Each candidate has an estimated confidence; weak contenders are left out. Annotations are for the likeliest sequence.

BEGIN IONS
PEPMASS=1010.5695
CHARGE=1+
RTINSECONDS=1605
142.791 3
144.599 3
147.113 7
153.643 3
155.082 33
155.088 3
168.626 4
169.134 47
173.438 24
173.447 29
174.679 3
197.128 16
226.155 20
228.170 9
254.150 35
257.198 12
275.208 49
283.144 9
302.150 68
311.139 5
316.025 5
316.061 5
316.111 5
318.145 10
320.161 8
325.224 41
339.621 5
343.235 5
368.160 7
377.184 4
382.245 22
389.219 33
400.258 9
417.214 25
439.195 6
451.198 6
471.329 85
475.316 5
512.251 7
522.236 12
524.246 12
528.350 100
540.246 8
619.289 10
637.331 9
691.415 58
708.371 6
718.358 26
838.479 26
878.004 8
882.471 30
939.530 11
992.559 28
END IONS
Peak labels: 147.113 y_1 +K, 275.208 y_2 +K, 471.329 y_4 +PV, 528.350 y_5 +G, 691.415 y_6 +Y, 838.479 y_7 +F, 939.530 y_8 +T, 320.161 b_3 +ATF, 540.246 b_5 +YG, 257.198 y_2-H2O, 522.236 b_5-H2O, 619.289 b_6-H2O, 718.358 b_7-H2O, 512.251 a_5, 992.559 prec-H2O, 155.082 internal GP, 169.134 internal PV-CO, 197.128 internal PV, 228.170 internal VK, 254.150 internal GPV, 283.144 internal FY-CO, 311.139 internal FY, 318.145 internal YGP, 325.224 internal PVK, 368.160 internal FYG, 382.245 internal GPVK, 417.214 internal YGPV
Hits:
- ATFYGPVKK [almost certain, 99%]
Mods: none
Chemical formula: C49H75N11O12
Precursor error: +2.5 ppm
Protein match: Cullin-3 (CUL3, Q13618)
Position in protein: 561-569
Organism: Homo sapiens
Precursor neutral mass: 1009.562 Da
Residues the ladder does not order: P6-V7

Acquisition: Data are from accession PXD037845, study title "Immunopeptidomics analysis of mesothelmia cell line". Biological source: Homo sapiens. Enzyme field: none; sample not digested. The peptides were measured on Orbitrap Fusion.